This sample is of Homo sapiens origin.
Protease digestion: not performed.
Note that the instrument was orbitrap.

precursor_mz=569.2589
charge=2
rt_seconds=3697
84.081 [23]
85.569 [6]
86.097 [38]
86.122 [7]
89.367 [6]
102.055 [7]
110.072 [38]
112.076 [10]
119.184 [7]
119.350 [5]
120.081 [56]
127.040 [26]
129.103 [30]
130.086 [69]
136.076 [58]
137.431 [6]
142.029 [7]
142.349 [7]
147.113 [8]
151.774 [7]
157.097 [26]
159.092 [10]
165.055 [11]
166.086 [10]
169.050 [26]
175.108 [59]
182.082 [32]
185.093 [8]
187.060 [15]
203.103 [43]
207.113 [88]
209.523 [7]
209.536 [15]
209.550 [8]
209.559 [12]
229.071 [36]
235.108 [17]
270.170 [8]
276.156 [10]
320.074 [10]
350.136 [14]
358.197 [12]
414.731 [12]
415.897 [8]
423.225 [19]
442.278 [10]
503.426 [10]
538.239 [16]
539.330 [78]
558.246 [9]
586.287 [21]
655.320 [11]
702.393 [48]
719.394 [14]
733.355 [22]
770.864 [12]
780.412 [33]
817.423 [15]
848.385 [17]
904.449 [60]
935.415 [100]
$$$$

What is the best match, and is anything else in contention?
{"TTSDFYFEK": "99%"}

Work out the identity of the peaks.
[(147.113, "y_1"), (276.156, "y_2"), (423.225, "y_3"), (586.287, "y_4"), (733.355, "y_5"), (848.385, "y_6"), (935.415, "y_7"), (203.103, "b_2"), (129.103, "y_1-H2O"), (130.086, "y_1-NH3"), (185.093, "b_2-H2O"), (175.108, "a_2"), (350.136, "int. SDF"), (84.081, "immonium K-NH3"), (102.055, "immonium E"), (120.081, "immonium F"), (136.076, "immonium Y")]